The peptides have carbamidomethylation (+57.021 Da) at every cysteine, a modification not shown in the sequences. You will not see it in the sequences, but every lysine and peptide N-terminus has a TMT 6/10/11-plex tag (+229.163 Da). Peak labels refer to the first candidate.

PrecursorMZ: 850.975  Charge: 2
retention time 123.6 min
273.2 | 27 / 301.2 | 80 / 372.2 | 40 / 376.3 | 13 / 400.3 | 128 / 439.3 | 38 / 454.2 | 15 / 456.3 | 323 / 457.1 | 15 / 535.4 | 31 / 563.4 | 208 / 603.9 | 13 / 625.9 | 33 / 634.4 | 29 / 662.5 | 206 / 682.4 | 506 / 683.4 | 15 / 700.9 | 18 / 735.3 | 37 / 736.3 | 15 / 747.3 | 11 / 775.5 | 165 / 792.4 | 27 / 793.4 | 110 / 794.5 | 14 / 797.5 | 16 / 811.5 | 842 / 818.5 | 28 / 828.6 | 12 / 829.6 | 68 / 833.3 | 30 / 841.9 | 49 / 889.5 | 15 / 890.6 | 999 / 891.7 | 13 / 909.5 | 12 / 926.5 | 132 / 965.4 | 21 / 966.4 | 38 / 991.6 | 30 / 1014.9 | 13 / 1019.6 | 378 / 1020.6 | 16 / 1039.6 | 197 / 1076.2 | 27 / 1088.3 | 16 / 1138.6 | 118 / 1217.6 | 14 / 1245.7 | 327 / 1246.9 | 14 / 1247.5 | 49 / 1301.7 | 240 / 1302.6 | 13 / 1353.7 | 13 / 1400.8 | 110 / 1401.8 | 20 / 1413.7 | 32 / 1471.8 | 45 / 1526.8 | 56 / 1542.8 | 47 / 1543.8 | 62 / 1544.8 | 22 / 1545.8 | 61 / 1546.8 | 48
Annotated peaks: 456.3 y4 | 682.4 y6 | 811.5 y7 | 926.5 y8 | 1039.6 y9 | 1138.6 y10 | 1301.7 y11 | 1400.8 y12 | 301.2 b1 | 400.3 b2 | 563.4 b3 | 662.5 b4 | 775.5 b5 | 890.6 b6 | 1019.6 b7 | 1245.7 b9 | 1413.7 b11 | 1526.8 b12 | 439.3 y4-NH3 | 793.4 y7-H2O | 273.2 a1 | 372.2 a2 | 535.4 a3 | 634.4 a4 | 991.6 a7 | 841.9 precursor-H2O++ | 457.1 y4 isotope | 683.4 y6 isotope | 891.7 b6 isotope | 1020.6 b7 isotope | 1246.9 b9 isotope | 1302.6 y11 isotope | 1401.8 y12 isotope
Leading candidate: AVYVLDEPEPAIR (almost certain)
Elemental formula: C75[13C]4H126N17[15N]O23
Bond coverage: 10 of 12
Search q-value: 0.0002

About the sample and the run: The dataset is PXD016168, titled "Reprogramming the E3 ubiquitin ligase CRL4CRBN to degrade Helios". Sample from Homo sapiens. Sample conditions: run type: fraction series; strain: Jurkat; material: cells; health: T-cell acute lymphoblastic leukemia cell line; time: 4 hours; tmt channels: vehicle (DMSO) x3, ALV1 1 µM, ALV2 1 µM; fraction: 7. Enzyme used for proteolysis: trypsin. Spectra were recorded on Orbitrap Fusion Lumos using CID fragmentation. Expect fragment mass errors of up to 0.5 m/z.